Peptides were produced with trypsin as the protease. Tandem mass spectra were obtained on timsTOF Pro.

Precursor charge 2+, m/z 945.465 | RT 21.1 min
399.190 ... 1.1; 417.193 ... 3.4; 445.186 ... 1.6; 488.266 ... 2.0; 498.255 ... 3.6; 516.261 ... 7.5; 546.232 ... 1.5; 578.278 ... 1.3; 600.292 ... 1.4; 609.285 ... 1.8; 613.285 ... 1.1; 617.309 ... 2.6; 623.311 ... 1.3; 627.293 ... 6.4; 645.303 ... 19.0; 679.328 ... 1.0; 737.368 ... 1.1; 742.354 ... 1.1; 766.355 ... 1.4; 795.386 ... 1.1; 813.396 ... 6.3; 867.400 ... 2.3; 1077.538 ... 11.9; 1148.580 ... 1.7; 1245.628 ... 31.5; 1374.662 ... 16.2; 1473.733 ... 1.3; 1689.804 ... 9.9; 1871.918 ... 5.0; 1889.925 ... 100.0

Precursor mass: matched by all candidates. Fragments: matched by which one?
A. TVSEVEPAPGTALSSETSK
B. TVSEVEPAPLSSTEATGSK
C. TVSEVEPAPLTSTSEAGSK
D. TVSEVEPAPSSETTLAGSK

Option C, TVSEVEPAPLTSTSEAGSK.

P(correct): 99%
Fragment matches: 399.190 [b4-H2O]; 417.193 [b4]; 488.266 [a5]; 498.255 [b5-H2O]; 516.261 [b5]; 578.278 [y6]; 617.309 [a6]; 623.311 [y13^2+]; 627.293 [b6-H2O]; 645.303 [b6]; 679.328 [y7]; 737.368 [y15^2+]; 742.354 [b7]; 766.355 [y8]; 795.386 [b8-H2O]; 813.396 [b8]; 867.400 [y9]; 1077.538 [y11]; 1148.580 [y12]; 1245.628 [y13]; 1374.662 [y14]; 1473.733 [y15]; 1689.804 [y17]; 1889.925 [prec]